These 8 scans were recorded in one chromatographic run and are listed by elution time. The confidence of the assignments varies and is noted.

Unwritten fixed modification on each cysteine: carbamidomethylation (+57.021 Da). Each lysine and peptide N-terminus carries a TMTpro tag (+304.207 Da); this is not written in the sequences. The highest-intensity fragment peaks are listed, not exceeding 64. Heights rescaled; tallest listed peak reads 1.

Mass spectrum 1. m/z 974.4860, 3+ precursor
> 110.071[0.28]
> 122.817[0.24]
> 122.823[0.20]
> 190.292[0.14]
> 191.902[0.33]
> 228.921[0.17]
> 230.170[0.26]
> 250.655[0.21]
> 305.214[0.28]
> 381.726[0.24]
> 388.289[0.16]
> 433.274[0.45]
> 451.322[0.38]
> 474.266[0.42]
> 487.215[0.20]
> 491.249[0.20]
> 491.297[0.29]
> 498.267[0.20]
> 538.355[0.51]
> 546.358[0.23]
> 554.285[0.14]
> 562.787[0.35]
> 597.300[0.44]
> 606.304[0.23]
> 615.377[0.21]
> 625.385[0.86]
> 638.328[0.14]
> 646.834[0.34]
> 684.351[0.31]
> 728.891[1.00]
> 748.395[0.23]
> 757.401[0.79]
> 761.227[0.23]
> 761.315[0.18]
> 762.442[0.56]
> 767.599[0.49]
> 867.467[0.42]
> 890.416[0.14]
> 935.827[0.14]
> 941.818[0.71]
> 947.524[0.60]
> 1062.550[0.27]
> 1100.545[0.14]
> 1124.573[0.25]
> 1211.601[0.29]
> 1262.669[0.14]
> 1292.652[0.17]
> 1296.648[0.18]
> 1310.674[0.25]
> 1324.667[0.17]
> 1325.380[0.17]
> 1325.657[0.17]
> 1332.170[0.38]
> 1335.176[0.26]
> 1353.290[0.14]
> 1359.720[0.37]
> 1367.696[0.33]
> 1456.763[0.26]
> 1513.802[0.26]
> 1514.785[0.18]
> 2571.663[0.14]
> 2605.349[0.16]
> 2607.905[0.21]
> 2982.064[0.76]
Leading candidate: QLS(+79.97)HDQESVGPPSLDGQHSSK (prob. 99%)
Calculated mass: 2920.4213 Da; Source protein: Rho GTPase-activating protein 21 (Arhgap21, Q6DFV3); Neutral mass: 2920.436 Da
Assignments: {"110.071": "H immonium", "305.214": "whole tag", "381.726": "y4++", "433.274": "b1", "451.322": "y1", "474.266": "y6++", "498.267": "b6-H3PO4++", "538.355": "y2", "546.358": "b2", "562.787": "b7-H3PO4++", "606.304": "b8-H3PO4++", "615.377": "b3-H3PO4", "625.385": "y3", "684.351": "b10-H3PO4++", "728.891": "y11++", "748.395": "y12-H2O++", "757.401": "y12++", "762.442": "y4", "867.467": "b5-H3PO4", "941.818": "precursor-H3PO4+++", "947.524": "y6", "1062.550": "y7", "1124.573": "b7-H3PO4", "1211.601": "b8-H3PO4", "1262.669": "y9", "1310.674": "b9-H3PO4", "1359.720": "y10", "1367.696": "b10-H3PO4", "1456.763": "y11", "1513.802": "y12"}

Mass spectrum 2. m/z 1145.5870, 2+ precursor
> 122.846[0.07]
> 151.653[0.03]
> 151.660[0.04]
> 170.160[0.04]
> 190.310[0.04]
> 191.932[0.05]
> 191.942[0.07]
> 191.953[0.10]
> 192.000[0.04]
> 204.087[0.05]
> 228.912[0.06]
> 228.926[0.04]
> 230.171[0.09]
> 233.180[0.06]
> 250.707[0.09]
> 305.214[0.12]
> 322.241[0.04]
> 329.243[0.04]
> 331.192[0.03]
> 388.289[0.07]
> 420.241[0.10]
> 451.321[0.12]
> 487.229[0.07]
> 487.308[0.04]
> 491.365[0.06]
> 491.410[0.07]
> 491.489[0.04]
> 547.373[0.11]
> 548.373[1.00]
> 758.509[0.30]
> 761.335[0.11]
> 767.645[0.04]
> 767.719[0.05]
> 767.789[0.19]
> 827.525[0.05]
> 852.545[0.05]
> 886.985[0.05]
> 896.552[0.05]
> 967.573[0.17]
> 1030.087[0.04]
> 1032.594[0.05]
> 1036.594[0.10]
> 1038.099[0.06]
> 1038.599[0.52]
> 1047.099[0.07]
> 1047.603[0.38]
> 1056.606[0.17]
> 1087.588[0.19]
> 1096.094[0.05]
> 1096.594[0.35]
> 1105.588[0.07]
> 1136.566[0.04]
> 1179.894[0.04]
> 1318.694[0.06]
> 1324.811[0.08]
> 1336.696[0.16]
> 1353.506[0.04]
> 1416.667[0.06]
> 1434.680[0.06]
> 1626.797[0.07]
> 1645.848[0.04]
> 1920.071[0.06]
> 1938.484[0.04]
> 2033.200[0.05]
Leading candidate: DKDS(+79.97)GSSS(+79.97)PLPK (prob. 55%); alternatively DKDSGSS(+79.97)S(+79.97)PLPK (prob. 20%); alternatively DKDSGS(+79.97)SS(+79.97)PLPK (prob. 15%)
Source protein: Glucocorticoid-induced transcript 1 protein (Glcci1, Q8K3I9); Neutral mass: 2289.159 Da
Assignments for the first candidate: {"305.214": "whole tag", "420.241": "b1", "451.321": "y1", "548.373": "y2", "758.509": "y4", "827.525": "y5-H3PO4", "852.545": "b2", "886.985": "y11-H3PO4++", "967.573": "b3", "1036.594": "b4-H3PO4", "1096.594": "precursor-H3PO4++", "1136.566": "precursor-H2O++", "1434.680": "b8-H3PO4"}

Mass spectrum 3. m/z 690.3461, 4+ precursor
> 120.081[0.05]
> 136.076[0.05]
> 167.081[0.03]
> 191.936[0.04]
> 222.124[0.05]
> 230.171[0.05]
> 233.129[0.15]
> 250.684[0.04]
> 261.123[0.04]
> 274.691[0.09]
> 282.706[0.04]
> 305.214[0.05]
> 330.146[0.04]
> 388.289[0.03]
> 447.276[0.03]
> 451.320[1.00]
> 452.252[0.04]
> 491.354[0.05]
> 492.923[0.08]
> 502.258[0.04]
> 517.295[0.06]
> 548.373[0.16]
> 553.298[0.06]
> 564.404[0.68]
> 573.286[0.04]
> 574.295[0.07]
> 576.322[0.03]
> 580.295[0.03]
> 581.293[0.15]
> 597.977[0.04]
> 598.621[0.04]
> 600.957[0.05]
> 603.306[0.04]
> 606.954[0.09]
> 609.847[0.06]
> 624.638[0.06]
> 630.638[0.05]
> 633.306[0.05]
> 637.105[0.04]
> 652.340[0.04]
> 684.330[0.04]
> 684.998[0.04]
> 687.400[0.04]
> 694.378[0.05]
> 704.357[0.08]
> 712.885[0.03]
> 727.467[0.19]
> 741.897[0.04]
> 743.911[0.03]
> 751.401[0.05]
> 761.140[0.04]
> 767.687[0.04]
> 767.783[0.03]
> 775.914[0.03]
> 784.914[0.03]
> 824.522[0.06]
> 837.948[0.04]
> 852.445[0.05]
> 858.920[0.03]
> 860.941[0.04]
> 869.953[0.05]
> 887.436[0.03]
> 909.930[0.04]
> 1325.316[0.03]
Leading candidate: M(+15.99)ELGTPLRHS(+79.97)GSTS(+79.97)PYLK (prob. 80%); alternatively M(+15.99)ELGTPLRHSGS(+79.97)TS(+79.97)PYLK (prob. 10%)
Source protein: Serine/arginine repetitive matrix protein 2 (Srrm2, Q8BTI8); Neutral mass: 2757.355 Da
Assignments for the first candidate: {"136.076": "Y immonium", "233.129": "PY-CO internal", "261.123": "PY internal", "282.706": "y2++", "305.214": "whole tag", "447.276": "y5-H3PO4++", "451.320": "y1", "452.252": "b1", "517.295": "b2-CH4SO", "553.298": "a2", "564.404": "y2", "581.293": "b2", "609.847": "b8++", "687.400": "b4-CH4SO", "694.378": "b3", "712.885": "b10-H3PO4++", "727.467": "y3", "751.401": "b4", "784.914": "b12-H3PO4++", "824.522": "y4", "852.445": "b5"}

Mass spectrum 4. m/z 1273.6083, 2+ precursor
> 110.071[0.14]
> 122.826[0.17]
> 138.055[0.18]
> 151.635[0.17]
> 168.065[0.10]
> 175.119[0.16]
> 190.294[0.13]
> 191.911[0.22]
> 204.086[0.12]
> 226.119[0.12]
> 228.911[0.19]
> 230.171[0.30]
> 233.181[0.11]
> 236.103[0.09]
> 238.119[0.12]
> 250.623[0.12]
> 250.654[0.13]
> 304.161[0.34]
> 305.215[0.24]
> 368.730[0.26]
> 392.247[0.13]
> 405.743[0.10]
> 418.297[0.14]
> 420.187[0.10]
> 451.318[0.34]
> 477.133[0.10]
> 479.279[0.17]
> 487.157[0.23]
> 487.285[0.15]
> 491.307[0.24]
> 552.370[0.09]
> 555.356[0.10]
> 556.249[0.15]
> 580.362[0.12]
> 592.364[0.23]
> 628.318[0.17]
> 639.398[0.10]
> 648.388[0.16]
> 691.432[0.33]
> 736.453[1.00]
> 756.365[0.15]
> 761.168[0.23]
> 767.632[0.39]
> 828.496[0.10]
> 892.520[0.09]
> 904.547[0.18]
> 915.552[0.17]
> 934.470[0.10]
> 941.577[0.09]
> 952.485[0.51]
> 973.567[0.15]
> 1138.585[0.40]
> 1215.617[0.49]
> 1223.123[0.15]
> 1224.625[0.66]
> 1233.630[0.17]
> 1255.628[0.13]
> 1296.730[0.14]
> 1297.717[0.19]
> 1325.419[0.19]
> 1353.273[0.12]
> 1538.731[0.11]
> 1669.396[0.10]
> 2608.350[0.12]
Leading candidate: SSIVSNS(+79.97)SFDSVPVSLHDER (prob. 40%); alternatively SSIVSNSS(+79.97)FDSVPVSLHDER (prob. 35%); alternatively SSIVS(+79.97)NSSFDSVPVSLHDER (prob. 25%)
Source protein: Rap guanine nucleotide exchange factor 2 (Rapgef2, Q8CHG7); Neutral mass: 2545.202 Da
Assignments for the first candidate: {"110.071": "H immonium", "175.119": "y1", "304.161": "y2", "305.215": "whole tag", "392.247": "b1", "479.279": "b2", "556.249": "y4", "592.364": "b3", "691.432": "b4", "756.365": "y6", "934.470": "y8-H2O", "952.485": "y8", "1138.585": "y10", "1224.625": "precursor-H3PO4++"}

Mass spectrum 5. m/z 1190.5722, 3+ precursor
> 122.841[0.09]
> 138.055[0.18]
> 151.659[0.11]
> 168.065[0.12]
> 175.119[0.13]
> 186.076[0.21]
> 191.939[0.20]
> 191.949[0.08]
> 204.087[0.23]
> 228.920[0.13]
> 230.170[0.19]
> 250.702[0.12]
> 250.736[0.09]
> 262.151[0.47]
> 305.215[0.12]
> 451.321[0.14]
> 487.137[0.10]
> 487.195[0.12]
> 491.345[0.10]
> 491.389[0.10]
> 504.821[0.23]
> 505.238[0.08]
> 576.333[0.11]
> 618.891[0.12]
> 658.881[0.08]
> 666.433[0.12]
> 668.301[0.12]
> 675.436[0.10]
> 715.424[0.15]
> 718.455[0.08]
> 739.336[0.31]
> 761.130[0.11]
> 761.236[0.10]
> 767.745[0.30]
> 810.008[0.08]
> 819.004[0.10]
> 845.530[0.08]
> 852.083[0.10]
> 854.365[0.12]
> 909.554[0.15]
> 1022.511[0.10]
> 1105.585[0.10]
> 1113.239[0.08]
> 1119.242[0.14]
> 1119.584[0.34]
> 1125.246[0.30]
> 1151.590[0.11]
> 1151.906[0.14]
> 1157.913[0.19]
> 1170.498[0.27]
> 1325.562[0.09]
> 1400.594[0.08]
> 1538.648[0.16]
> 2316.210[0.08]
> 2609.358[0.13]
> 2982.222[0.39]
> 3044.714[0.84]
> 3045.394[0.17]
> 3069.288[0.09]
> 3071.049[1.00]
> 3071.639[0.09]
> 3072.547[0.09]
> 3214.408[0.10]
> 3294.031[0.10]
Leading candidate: T(+79.97)TSKPLISVTAQSS(+79.97)TESTQDAYQDSR (prob. 30%); alternatively TTS(+79.97)KPLISVTAQSS(+79.97)TESTQDAYQDSR (prob. 25%); alternatively TT(+79.97)SKPLISVTAQSS(+79.97)TESTQDAYQDSR (prob. 15%); alternatively T(+79.97)TSKPLISVTAQS(+79.97)STESTQDAYQDSR (prob. 15%)
Neutral mass: 3568.695 Da
Assignments for the first candidate: {"175.119": "y1", "262.151": "y2", "305.215": "whole tag", "504.821": "b4-H3PO4++", "505.238": "y4", "576.333": "b3-H3PO4", "658.881": "b6++", "666.433": "b7-H3PO4++", "668.301": "y5", "715.424": "b7++", "739.336": "y6", "810.008": "b10-H3PO4++", "845.530": "b11-H3PO4++", "854.365": "y7", "909.554": "b12-H3PO4++", "1157.913": "precursor-H3PO4+++", "1170.498": "y10", "1400.594": "y12"}

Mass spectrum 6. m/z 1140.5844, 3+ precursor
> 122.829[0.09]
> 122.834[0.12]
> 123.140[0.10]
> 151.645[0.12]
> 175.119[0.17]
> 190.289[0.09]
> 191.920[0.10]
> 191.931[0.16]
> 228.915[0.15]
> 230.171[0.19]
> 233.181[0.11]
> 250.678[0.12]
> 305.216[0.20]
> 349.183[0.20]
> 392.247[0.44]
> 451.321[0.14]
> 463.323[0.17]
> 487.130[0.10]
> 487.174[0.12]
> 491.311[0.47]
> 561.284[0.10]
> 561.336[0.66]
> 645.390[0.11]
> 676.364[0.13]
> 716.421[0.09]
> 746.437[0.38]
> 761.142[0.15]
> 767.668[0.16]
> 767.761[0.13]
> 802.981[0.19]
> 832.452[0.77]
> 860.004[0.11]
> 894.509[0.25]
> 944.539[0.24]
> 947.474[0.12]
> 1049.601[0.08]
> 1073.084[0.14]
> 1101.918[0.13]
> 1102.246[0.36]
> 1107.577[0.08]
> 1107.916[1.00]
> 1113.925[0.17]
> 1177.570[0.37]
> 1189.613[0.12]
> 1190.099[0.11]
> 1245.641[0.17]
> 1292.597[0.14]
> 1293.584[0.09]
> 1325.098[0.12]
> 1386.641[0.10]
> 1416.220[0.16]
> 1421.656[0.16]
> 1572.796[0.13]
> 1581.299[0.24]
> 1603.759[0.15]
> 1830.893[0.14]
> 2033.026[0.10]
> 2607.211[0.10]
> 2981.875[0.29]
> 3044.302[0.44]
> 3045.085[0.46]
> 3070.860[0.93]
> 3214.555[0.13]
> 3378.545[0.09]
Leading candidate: SVPGALDKDLNS(+79.97)LEDTEDGVDLVSSR (prob. 99%)
Calculated mass: 3418.7002 Da; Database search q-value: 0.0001; Source protein: Synaptotagmin-like protein 5 (Sytl5, Q80T23); Neutral mass: 3418.731 Da
Assignments: {"175.119": "y1", "305.216": "whole tag", "349.183": "y3", "392.247": "b1", "463.323": "a2", "491.311": "b2", "561.336": "y5", "645.390": "b4", "676.364": "y6", "716.421": "b5", "746.437": "b9++", "802.981": "b10++", "832.452": "y8", "860.004": "b11++", "894.509": "b12-H3PO4++", "944.539": "b7", "947.474": "y9", "1073.084": "b15-H3PO4++", "1107.916": "precursor-H3PO4+++", "1177.570": "y11", "1189.613": "y19-H3PO4++", "1245.641": "b18-H3PO4++", "1292.597": "y12", "1416.220": "y24-H3PO4++", "1603.759": "y15-H3PO4"}

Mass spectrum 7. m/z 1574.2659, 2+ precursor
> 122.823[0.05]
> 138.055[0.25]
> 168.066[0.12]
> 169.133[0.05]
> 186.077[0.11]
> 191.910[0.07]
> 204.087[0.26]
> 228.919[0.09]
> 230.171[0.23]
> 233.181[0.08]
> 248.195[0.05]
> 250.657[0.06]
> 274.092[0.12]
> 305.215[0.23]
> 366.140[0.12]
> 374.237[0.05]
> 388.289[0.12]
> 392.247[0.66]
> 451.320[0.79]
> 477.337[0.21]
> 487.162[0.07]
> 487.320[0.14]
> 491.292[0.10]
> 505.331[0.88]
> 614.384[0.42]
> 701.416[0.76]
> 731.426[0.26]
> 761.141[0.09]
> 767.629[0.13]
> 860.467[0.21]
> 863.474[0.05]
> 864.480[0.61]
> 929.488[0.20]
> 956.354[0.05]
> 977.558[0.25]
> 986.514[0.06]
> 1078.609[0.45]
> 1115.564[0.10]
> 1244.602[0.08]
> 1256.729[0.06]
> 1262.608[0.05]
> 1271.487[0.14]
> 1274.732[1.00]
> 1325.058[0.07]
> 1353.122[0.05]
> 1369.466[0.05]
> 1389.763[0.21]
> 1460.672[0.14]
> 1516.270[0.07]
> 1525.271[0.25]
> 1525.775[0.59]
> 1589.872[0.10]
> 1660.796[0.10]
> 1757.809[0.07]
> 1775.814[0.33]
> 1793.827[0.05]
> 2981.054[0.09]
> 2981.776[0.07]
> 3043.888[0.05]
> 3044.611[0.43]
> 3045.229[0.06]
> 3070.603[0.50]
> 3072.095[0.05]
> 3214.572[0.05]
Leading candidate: SLPEES(+79.97)GEETDTVDPVTLYSYK (prob. 75%); alternatively SLPEESGEET(+79.97)DTVDPVTLYSYK (prob. 25%)
Source protein: Inter-alpha-trypsin inhibitor heavy chain H2 (Itih2, Q61703); Neutral mass: 3146.517 Da
Assignments for the first candidate: {"305.215": "whole tag", "392.247": "b1", "451.320": "y1", "477.337": "a2", "487.320": "b2-H2O", "505.331": "b2", "614.384": "y2", "701.416": "y3", "731.426": "b4", "860.467": "b5", "864.480": "y4", "929.488": "b6-H3PO4", "977.558": "y5", "986.514": "b7-H3PO4", "1078.609": "y6", "1115.564": "b8-H3PO4", "1244.602": "b9-H3PO4", "1256.729": "y8-H2O", "1274.732": "y8", "1389.763": "y9", "1460.672": "b11-H3PO4", "1525.271": "precursor-H3PO4++", "1525.775": "precursor-H3PO4++ isotope", "1589.872": "y11", "1660.796": "b13-H3PO4", "1775.814": "b14-H3PO4"}

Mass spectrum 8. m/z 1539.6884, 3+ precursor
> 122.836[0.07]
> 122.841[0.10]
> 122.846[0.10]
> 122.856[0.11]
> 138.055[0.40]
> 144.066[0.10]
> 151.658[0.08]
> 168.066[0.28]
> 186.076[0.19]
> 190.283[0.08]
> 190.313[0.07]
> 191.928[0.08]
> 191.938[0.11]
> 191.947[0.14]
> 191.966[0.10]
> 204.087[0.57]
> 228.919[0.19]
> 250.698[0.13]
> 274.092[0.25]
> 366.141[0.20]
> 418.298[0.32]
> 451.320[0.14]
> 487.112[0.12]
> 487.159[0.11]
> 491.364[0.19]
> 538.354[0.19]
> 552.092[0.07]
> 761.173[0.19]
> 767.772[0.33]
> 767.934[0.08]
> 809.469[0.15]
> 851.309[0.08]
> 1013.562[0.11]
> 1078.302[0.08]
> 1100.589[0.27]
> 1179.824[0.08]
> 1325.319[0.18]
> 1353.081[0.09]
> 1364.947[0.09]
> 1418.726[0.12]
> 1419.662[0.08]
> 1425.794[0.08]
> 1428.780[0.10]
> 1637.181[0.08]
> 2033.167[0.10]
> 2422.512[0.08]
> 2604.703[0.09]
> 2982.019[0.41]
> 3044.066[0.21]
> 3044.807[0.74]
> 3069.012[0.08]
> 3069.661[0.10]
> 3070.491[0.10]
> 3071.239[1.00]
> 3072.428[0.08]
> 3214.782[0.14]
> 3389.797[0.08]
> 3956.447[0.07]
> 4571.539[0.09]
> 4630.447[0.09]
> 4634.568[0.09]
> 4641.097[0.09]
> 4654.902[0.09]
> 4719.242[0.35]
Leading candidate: LPQSGS(+79.97)QSSM(+15.99)IPS(+79.97)PPEDDEEEDNDEPLLSGFGDVSK (prob. 20%); alternatively LPQS(+79.97)GSQSSM(+15.99)IPS(+79.97)PPEDDEEEDNDEPLLSGFGDVSK (prob. 15%); alternatively LPQSGSQS(+79.97)SM(+15.99)IPS(+79.97)PPEDDEEEDNDEPLLSGFGDVSK (prob. 15%); alternatively LPQSGSQSS(+79.97)M(+15.99)IPS(+79.97)PPEDDEEEDNDEPLLSGFGDVSK (prob. 10%)
Neutral mass: 4616.043 Da
Assignments for the first candidate: {"418.298": "b1", "451.320": "y1", "538.354": "y2", "809.469": "y5", "1013.562": "y7", "1100.589": "y8", "1418.726": "b11-H3PO4"}

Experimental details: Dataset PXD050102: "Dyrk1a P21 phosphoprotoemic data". Organism of origin: Mus musculus. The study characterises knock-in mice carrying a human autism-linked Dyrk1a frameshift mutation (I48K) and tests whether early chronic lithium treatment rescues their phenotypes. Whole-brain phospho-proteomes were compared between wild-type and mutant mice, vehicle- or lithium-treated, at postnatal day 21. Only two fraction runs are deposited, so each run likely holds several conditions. Experimental condition: material: whole brain; time: postnatal day 21; extract: phosphopeptide immunoaffinity enrichment. The digest was prepared with trypsin. Mass spectrometer Orbitrap Fusion, fragmentation HCD.